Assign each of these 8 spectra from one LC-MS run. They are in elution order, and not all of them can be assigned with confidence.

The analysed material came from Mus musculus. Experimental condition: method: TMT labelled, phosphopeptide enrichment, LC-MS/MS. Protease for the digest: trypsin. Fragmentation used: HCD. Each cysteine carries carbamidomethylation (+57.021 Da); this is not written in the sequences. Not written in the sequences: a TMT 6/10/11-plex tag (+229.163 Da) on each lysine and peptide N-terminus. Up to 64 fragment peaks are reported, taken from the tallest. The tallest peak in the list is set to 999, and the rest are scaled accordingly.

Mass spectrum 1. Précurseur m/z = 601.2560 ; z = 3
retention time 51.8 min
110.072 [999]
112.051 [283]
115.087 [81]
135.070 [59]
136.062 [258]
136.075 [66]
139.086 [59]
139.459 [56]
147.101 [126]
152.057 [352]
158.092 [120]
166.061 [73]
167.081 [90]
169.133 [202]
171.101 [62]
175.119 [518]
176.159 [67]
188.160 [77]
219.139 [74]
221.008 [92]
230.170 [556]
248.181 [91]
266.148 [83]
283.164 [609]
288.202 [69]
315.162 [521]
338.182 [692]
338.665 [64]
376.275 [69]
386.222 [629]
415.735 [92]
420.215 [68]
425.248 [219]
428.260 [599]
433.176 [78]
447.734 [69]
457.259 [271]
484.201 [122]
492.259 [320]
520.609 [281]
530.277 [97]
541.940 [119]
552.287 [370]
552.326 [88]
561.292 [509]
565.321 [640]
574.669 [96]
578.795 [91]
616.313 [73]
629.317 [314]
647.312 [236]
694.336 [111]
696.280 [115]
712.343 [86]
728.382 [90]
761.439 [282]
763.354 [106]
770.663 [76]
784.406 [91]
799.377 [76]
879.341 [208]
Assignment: SS(+79.97)PDNS(+79.97)PVHGM(+15.99)LR
Match confidence: 0.80
Runners-up: S(+79.97)SPDNS(+79.97)PVHGM(+15.99)LR (0.15)
Localization is not certain.
Precursor neutral mass: 1800.746 Da
Fragment assignments for the first candidate: immonium H (110.072); y(1)-NH3 (158.092); y(1) (175.119); cleaved tag (230.170); y(5)-CH4SO²⁺ (283.164); y(2) (288.202); y(5)²⁺ (315.162); b(2)-H3PO4 (386.222); y(4)-CH4SO (428.260); y(8)-H3PO4²⁺ (447.734); b(2) (484.201); y(4) (492.259); y(5)-CH4SO (565.321); y(5) (629.317); b(4) (696.280); b(5)-H3PO4 (712.343); y(6) (728.382); y(7)-CH4SO (761.439); b(6)-H3PO4 (879.341)

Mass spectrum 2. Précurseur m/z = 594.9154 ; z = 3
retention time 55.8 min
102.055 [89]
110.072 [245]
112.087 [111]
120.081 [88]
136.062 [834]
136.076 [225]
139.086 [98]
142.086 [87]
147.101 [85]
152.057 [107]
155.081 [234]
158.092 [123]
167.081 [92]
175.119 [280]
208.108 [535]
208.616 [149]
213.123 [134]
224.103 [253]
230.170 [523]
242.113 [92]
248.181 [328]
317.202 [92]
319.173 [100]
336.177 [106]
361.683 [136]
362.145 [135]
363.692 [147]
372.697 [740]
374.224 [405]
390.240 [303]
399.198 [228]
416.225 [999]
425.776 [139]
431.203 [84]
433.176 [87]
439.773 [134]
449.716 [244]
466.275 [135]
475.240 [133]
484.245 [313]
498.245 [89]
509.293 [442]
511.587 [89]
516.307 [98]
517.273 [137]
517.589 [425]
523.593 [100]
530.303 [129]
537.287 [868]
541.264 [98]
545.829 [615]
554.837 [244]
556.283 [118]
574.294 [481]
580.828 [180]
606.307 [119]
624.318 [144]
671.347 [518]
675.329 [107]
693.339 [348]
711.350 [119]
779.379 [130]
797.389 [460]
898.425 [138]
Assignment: SGYSS(+79.97)PGS(+79.97)PGTPGSR
Match confidence: 0.98
Modified residues: phosphorylation on S5 and phosphorylation on S8 | Theoretical neutral mass: 1781.7226 Da | Cleavages seen: 10 of 14 | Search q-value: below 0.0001 | Precursor neutral mass: 1781.724 Da | Residues the ladder does not order: S5-S8, G13-S14
Fragment assignments: immonium R-NH3 (112.087); immonium Y (136.076); PG internal (155.081); y(1)-NH3 (158.092); y(1) (175.119); y(4)²⁺ (208.616); PGS-H2O internal (224.103); cleaved tag (230.170); PGS internal (242.113); b(1) (317.202); y(3) (319.173); y(7)²⁺ (336.177); b(2) (374.224); y(4)-NH3 (399.198); y(4) (416.225); a(3) (509.293); y(5) (517.273); b(3) (537.287); y(6)-H2O (556.283); y(6) (574.294); b(4)-H2O (606.307); b(4) (624.318); y(7) (671.347); b(5)-H3PO4 (693.339); y(9)-H3PO4 (797.389)

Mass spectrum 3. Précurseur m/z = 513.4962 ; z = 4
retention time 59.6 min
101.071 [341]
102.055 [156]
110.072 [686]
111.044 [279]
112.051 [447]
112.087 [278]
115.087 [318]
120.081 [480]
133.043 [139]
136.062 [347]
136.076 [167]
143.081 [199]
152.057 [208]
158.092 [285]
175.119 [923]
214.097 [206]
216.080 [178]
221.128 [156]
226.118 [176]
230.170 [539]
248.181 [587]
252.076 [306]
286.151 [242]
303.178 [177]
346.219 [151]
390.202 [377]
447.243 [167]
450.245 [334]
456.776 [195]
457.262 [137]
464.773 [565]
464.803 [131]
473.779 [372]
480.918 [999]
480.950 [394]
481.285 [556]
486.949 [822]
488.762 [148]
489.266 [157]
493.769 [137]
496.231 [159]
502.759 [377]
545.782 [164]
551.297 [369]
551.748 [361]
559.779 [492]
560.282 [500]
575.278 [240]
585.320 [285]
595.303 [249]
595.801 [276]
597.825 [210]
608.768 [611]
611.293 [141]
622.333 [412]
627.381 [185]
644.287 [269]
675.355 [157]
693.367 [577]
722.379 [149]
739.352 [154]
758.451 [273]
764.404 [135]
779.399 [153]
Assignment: T(+79.97)GSQHGPQNAAAATFQR
Match confidence: 0.70
Runners-up: TGS(+79.97)QHGPQNAAAATFQR (0.30)
Localization is not certain.
Precursor neutral mass: 2049.956 Da
Fragment assignments for the first candidate: immonium Q (101.071); immonium H (110.072); immonium R-NH3 (112.087); AA-CO internal (115.087); immonium F (120.081); AA internal (143.081); y(1)-NH3 (158.092); y(1) (175.119); PQ internal (226.118); cleaved tag (230.170); y(2)-NH3 (286.151); y(2) (303.178); b(6)-H3PO4²⁺ (390.202); y(3) (450.245); b(3)-H3PO4 (457.262); b(8)-H3PO4²⁺ (502.759); y(4) (551.297); b(8)²⁺ (551.748); b(9)-H3PO4²⁺ (559.779); b(9)-H3PO4²⁺ M+1 (560.282); b(4)-H3PO4 (585.320); b(10)-H3PO4²⁺ (595.303); b(10)-H3PO4²⁺ M+1 (595.801); b(9)²⁺ (608.768); y(5) (622.333); b(10)²⁺ (644.287); y(6)-H2O (675.355); y(6) (693.367); b(5)-H3PO4 (722.379); y(7) (764.404); b(6)-H3PO4 (779.399)

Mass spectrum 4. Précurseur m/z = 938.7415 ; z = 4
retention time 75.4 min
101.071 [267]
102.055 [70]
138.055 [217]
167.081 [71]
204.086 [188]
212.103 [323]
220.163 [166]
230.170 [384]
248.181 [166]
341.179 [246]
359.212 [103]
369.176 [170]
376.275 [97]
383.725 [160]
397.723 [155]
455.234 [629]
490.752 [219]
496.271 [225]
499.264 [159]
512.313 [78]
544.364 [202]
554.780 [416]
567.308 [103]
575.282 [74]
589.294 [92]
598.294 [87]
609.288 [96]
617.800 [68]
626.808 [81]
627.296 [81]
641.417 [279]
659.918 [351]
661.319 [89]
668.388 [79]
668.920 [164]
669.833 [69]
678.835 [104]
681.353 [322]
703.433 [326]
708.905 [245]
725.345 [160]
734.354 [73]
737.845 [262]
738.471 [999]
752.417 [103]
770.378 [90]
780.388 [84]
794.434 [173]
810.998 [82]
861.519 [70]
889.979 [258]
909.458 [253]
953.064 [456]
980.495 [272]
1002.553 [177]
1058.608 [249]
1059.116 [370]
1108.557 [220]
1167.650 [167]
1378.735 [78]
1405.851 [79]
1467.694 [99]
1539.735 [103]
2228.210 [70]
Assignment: EHANIDAQSGSQAPNPSTTISPGKS(+79.97)PPPAK
Match confidence: 0.95
Runners-up: EHANIDAQSGSQAPNPSTTIS(+79.97)PGKSPPPAK (0.05)
Localization is not certain.
Modified residues: phosphorylation on S25 | Theoretical neutral mass: 3750.9187 Da | Cleavages seen: 17 of 29 | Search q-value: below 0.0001 | Precursor neutral mass: 3750.937 Da | Residues the ladder does not order: S11-Q12, A13-I20, P22-S25, P28-A29
Fragment assignments for the first candidate: immonium Q (101.071); immonium E (102.055); PN internal (212.103); cleaved tag (230.170); b(4)²⁺ (341.179); b(1) (359.212); y(1) (376.275); b(5)²⁺ (397.723); b(6)²⁺ (455.234); b(7)²⁺ (490.752); b(2) (496.271); y(3) (544.364); b(8)²⁺ (554.780); b(3) (567.308); b(9)-H2O²⁺ (589.294); b(9)²⁺ (598.294); b(10)-H2O²⁺ (617.800); b(10)²⁺ (626.808); y(4) (641.417); y(9)-H3PO4²⁺ (659.918); b(11)-H2O²⁺ (661.319); b(4) (681.353); y(10)-H3PO4²⁺ (703.433); y(9)²⁺ (708.905); b(12)-H2O²⁺ (725.345); b(12)²⁺ (734.354); y(5) (738.471); y(10)²⁺ (752.417); b(5) (794.434); b(6) (909.458); y(15)-H3PO4²⁺ (953.064); b(7) (980.495); y(17)-H3PO4²⁺ (1058.608); y(17)-H3PO4²⁺ M+1 (1059.116); b(8) (1108.557); y(10)-H3PO4 (1405.851); b(12) (1467.694)

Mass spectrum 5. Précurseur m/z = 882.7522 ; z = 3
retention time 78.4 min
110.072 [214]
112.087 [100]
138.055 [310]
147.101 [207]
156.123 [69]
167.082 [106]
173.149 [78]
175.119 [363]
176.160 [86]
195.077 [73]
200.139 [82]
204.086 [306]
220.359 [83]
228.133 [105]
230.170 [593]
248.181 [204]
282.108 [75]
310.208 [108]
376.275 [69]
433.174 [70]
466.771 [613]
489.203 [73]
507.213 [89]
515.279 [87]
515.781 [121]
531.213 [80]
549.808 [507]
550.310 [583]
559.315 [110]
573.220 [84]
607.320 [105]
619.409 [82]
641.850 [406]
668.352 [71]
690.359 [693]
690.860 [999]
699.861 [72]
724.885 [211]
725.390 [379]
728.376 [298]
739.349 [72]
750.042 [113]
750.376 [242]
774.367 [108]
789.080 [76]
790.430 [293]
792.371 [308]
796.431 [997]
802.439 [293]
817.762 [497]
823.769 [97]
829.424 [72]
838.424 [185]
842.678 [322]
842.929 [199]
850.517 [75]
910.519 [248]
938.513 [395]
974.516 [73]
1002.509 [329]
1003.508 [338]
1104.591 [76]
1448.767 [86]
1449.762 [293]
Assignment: M(+15.99)GPSSSPIPS(+79.97)PS(+79.97)PSPTDSKR
Match confidence: 0.40
Runners-up: M(+15.99)GPSSSPIPS(+79.97)PSPS(+79.97)PTDSKR (0.40); something else (0.20)
Localization is not certain.
Precursor neutral mass: 2645.235 Da
Fragment assignments for the first candidate: immonium R-NH3 (112.087); y(1) (175.119); cleaved tag (230.170); y(3)²⁺ (310.208); y(6)²⁺ (466.771); y(8)-H2O²⁺ (549.808); y(8)-H2O²⁺ M+1 (550.310); y(3) (619.409); y(10)-H3PO4²⁺ (641.850); b(6)-CH4SO (728.376); b(6)-H2O (774.367); b(6) (792.371); b(8)-CH4SO (938.513); a(8) (974.516); b(8) (1002.509); b(8) M+1 (1003.508)

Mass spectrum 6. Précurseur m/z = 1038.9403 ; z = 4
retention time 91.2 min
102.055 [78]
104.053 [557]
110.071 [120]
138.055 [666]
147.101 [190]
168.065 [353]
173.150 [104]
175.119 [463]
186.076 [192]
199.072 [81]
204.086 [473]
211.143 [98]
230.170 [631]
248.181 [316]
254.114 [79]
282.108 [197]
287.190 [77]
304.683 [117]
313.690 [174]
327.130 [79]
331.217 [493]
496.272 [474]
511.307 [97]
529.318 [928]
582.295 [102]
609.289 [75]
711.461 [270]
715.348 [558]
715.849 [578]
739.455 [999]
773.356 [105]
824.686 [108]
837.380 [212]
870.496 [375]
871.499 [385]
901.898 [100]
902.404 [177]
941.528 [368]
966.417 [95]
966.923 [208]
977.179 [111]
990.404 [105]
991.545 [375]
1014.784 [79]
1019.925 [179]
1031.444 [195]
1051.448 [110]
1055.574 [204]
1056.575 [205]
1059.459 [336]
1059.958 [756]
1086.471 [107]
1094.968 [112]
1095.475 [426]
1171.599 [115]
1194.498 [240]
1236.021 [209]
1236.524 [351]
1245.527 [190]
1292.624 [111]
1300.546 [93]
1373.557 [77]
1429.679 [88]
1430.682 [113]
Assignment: TPTPLMANDS(+79.97)TETS(+79.97)EAGEEEEDHEGDSENKER
Match confidence: 0.25
Runners-up: TPTPLMANDS(+79.97)T(+79.97)ETSEAGEEEEDHEGDSENKER (0.20); TPTPLMANDS(+79.97)TET(+79.97)SEAGEEEEDHEGDSENKER (0.20); TPTPLMANDST(+79.97)ETS(+79.97)EAGEEEEDHEGDSENKER (0.15); something else (0.20)
Localization is not certain.
Precursor neutral mass: 4151.732 Da
Fragment assignments for the first candidate: immonium E (102.055); immonium M (104.053); immonium H (110.071); y(1) (175.119); PL internal (211.143); cleaved tag (230.170); b(1) (331.217); y(6)²⁺ (496.272); b(3)-H2O (511.307); b(3) (529.318); y(8)²⁺ (582.295); a(5) (711.461); y(10)²⁺ (715.348); y(10)²⁺ M+1 (715.849); b(5) (739.455); y(12)²⁺ (837.380); b(6) (870.496); b(6) M+1 (871.499); y(13)²⁺ (901.898); y(13)²⁺ M+1 (902.404); b(7) (941.528); y(14)²⁺ (966.417); y(14)²⁺ M+1 (966.923); y(6) (991.545); b(8) (1055.574); b(8) M+1 (1056.575); y(16)²⁺ (1059.459); y(16)²⁺ M+1 (1059.958); y(17)-NH3²⁺ (1086.471); y(17)²⁺ (1094.968); y(9) (1292.624); y(10) (1429.679); y(10) M+1 (1430.682)

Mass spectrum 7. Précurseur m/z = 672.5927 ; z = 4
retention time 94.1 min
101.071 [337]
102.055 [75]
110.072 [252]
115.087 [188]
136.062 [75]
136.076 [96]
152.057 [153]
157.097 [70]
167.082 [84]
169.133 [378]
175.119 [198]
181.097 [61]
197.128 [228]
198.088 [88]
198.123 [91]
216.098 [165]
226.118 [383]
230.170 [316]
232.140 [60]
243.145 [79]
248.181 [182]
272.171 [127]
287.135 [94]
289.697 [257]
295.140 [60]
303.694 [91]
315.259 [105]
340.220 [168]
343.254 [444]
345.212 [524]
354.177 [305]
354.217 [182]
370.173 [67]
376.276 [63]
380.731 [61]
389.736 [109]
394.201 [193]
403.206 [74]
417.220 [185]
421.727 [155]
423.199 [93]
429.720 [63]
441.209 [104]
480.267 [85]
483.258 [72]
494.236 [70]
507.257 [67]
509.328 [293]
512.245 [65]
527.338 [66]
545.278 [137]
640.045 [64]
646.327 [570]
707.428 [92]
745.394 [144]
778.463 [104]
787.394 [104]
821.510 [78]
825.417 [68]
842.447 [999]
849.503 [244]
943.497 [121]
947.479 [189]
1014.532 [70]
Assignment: LPS(+79.97)PTAAPQQSASQATPVTQGQGR
Match confidence: 0.95
Modified residues: phosphorylation on S3 | Theoretical neutral mass: 2686.3279 Da | Cleavages seen: 11 of 23 | Precursor neutral mass: 2686.342 Da | Residues the ladder does not order: P2-A7, P8-Q14, G21-Q22
Fragment assignments: immonium Q (101.071); y(1) (175.119); cleaved tag (230.170); y(2) (232.140); QSA internal (287.135); a(1) (315.259); b(1) (343.254); PQQ internal (354.177); y(4) (417.220); y(8)²⁺ (421.727); PQQS internal (441.209); PVTQG internal (483.258); b(3)-H3PO4 (509.328); PQQSA internal (512.245); y(5) (545.278); y(6) (646.327); b(5)-H3PO4 (707.428); y(7) (745.394); b(6)-H3PO4 (778.463); b(5)-H2O (787.394); y(8)-NH3 (825.417); y(8) (842.447); b(7)-H3PO4 (849.503); y(9) (943.497); b(7) (947.479); y(10) (1014.532)

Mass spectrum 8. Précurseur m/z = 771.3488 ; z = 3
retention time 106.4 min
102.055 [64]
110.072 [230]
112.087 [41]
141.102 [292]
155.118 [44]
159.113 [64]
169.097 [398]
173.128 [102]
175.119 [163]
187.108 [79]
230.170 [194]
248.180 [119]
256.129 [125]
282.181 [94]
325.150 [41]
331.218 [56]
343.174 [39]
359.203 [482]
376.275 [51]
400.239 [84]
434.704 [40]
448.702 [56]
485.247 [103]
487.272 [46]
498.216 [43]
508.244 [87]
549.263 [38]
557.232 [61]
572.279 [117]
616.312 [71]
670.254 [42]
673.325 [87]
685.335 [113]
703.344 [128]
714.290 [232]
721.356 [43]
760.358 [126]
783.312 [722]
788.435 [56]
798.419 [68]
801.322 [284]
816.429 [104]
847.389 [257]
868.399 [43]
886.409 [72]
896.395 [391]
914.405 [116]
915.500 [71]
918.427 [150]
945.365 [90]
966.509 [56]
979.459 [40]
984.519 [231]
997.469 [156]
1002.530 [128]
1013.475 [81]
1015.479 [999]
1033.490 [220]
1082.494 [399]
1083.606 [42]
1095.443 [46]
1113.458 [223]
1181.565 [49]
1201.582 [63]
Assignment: TS(+79.97)SESIVSVPASSTSGS(+79.97)PSR
Match confidence: 0.90
Runners-up: TSS(+79.97)ESIVSVPASSTSGS(+79.97)PSR (0.05)
Localization is not certain.
Modified residues: phosphorylation on S2 and phosphorylation on S17 | Theoretical neutral mass: 2311.0185 Da | Cleavages seen: 11 of 19 | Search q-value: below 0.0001 | Precursor neutral mass: 2311.025 Da | Residues the ladder does not order: S3-E4, S8-V9, P10-A11, S12-T14, S15-S17, P18-S19
Fragment assignments for the first candidate: immonium E (102.055); immonium R-NH3 (112.087); PA-CO internal (141.102); VS-CO internal (159.113); PA internal (169.097); y(1) (175.119); VS internal (187.108); cleaved tag (230.170); PAS internal (256.129); b(1) (331.218); y(3) (359.203); b(2)-H3PO4 (400.239); y(5)-H3PO4 (485.247); b(3)-H3PO4 (487.272); b(2) (498.216); y(11)-H3PO4²⁺ (508.244); y(11)²⁺ (557.232); y(6)-H3PO4 (572.279); b(4)-H3PO4 (616.312); y(6) (670.254); y(7)-H3PO4 (673.325); b(5)-H3PO4 (703.344); b(4) (714.290); y(8)-H3PO4 (760.358); b(5)-H2O (783.312); b(5) (801.322); b(6)-H3PO4 (816.429); y(9)-H3PO4 (847.389); a(6) (886.409); b(6)-H2O (896.395); b(6) (914.405); b(7)-H3PO4 (915.500); y(10)-H3PO4 (918.427); y(9) (945.365); b(8)-H3PO4 (1002.530); b(7) (1013.475); y(11)-H3PO4 (1015.479); b(8)-H2O (1082.494); y(11)-H2O (1095.443); y(11) (1113.458); b(9)-H2O (1181.565); y(13)-H3PO4 (1201.582)